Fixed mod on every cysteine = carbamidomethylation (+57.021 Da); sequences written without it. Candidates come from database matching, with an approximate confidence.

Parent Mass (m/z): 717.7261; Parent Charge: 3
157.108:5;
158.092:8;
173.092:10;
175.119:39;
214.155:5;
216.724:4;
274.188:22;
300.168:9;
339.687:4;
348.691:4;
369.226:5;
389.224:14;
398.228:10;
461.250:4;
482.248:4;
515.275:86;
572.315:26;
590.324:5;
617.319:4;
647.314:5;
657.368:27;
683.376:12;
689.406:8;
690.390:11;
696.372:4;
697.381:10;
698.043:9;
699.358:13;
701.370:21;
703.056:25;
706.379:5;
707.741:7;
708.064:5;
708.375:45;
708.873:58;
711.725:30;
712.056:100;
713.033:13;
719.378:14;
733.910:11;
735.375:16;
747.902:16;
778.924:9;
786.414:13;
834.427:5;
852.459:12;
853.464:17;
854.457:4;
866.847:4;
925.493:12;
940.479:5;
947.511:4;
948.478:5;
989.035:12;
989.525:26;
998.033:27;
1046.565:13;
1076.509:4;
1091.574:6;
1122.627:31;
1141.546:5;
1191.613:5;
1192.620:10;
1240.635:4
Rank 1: RTSHITVVVESREPVSAAGR
Conf.: 99%
Also possible: -
PTMs: none | Intensity explained: 53% | From protein: Large ribosomal subunit protein uL22 (rplV, Q0RRR6) | Position in protein: 113-132 | Neutral mass: 2150.156 Da | Order not fixed by the main ion series: S3-H4, V8-E10, S11-R12, P14-V15, S16-G19
Explained peaks:
157.108:5 <y1-H2O>;
158.092:8 <y1-NH3>;
173.092:10 <?>;
175.119:39 <y1>;
214.155:5 <?>;
216.724:4 <?>;
274.188:22 <?>;
300.168:9 <?>;
339.687:4 <b6-H2O^2>;
348.691:4 <b6^2>;
369.226:5 <?>;
389.224:14 <b7-H2O^2>;
398.228:10 <b7^2>;
461.250:4 <y5>;
482.248:4 <b4>;
515.275:86 <y10^2>;
572.315:26 <?>;
590.324:5 <?>;
617.319:4 <?>;
647.314:5 <?>;
657.368:27 <y7>;
683.376:12 <b12^2>;
689.406:8 <?>;
690.390:11 <?>;
696.372:4 <b6>;
697.381:10 <?>;
698.043:9 <?>;
699.358:13 <?>;
701.370:21 <?>;
703.056:25 <?>;
706.379:5 <?>;
707.741:7 <?>;
708.064:5 <?>;
708.375:45 <?>;
708.873:58 <?>;
711.725:30 <parent-H2O^3>;
712.056:100 <parent-NH3^3>;
713.033:13 <?>;
719.378:14 <?>;
733.910:11 <?>;
735.375:16 <?>;
747.902:16 <b13^2>;
778.924:9 <y15^2>;
786.414:13 <y8>;
834.427:5 <?>;
852.459:12 <?>;
853.464:17 <?>;
854.457:4 <?>;
866.847:4 <?>;
925.493:12 <y9-NH3>;
940.479:5 <?>;
947.511:4 <y18^2>;
948.478:5 <?>;
989.035:12 <b19^2>;
989.525:26 <y19-NH3^2>;
998.033:27 <y19^2>;
1046.565:13 <?>;
1076.509:4 <?>;
1091.574:6 <?>;
1122.627:31 <b10>;
1141.546:5 <?>;
1191.613:5 <?>;
1192.620:10 <b11-NH3>;
1240.635:4 <y12-NH3>

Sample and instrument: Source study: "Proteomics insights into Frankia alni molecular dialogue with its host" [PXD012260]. Sample species: Frankia alni ACN14a. Recorded for this sample: strain: ACN14a. Protein cleavage by trypsin. Instrument | Q Exactive.